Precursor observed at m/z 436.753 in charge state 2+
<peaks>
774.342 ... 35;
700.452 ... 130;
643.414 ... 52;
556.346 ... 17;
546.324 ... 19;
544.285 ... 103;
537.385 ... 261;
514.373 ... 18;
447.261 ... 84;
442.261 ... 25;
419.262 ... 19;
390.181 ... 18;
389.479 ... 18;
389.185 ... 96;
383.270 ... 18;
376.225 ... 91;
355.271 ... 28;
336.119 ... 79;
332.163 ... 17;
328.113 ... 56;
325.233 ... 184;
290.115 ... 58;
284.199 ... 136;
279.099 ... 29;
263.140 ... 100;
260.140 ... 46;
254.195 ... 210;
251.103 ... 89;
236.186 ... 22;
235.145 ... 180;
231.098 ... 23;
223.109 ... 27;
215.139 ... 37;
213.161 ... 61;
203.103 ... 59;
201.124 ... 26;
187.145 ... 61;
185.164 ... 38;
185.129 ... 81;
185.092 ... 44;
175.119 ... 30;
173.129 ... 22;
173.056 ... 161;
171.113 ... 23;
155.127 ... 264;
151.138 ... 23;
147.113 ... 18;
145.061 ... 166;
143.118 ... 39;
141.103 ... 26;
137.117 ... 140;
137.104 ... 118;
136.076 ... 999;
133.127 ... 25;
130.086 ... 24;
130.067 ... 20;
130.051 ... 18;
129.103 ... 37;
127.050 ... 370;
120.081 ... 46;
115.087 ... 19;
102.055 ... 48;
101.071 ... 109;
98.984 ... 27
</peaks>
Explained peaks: 155.127 (y1 +K(+8)) | 254.195 (y2 +V) | 325.233 (y3 +A) | 537.385 (y5 +VL) | 700.452 (y6 +Y) | 173.056 (b2 +GD) | 336.119 (b3 +Y) | 137.117 (y1-18) | 236.186 (y2-18) | 145.061 (a2) | 143.118 (int. AV-28) | 171.113 (int. AV) | 185.129 (int. LA) | 185.164 (int. VL-28) | 213.161 (int. VL) | 235.145 (int. YV-28) | 251.103 (int. DY-28) | 263.140 (int. YV) | 279.099 (int. DY) | 284.199 (int. VLA) | 376.225 (int. YVL) | 447.261 (int. YVLA) | 136.076 (Imm-Y)
Likeliest peptide: GDYVLAVK(+8) (confident)
Explained intensity: 65%; Bond coverage: 5 of 7; Taxon: Homo sapiens; Measured neutral mass: 871.491 Da; Stretches of unproven order: G1-D2, V4-L5

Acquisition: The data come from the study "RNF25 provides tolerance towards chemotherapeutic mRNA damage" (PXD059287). Organism of origin: Homo sapiens. Conditions of this sample: strain: HAP1; material: cells; dose: 5 µM; time: 4 hours; extract: diGly (ubiquitin remnant) peptide enrichment. Digestion: trypsin. Fragmentation by HCD; spectra measured on Q Exactive Plus.